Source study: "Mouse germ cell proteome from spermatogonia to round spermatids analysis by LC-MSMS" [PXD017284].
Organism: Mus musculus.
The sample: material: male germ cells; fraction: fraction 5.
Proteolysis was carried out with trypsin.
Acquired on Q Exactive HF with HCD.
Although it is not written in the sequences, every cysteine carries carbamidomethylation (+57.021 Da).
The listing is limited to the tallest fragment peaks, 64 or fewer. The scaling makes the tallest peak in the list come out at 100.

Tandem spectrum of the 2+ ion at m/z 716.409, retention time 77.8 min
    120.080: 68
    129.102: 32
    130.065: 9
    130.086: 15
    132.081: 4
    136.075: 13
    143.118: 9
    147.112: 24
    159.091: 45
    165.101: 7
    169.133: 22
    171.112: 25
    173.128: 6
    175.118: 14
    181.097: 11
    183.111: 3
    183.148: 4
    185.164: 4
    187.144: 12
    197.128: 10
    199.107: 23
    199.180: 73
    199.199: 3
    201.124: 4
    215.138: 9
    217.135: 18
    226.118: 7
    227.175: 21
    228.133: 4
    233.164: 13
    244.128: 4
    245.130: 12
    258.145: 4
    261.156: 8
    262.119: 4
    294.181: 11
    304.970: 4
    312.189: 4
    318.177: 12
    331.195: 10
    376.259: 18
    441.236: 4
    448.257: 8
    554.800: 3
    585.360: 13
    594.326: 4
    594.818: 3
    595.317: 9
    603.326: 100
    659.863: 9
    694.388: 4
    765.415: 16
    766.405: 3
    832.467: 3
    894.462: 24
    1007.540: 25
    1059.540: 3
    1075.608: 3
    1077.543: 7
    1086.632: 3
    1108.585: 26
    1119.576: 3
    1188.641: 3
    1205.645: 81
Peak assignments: no assignments
Interpretation: unknown
Measured neutral mass: 1430.803 Da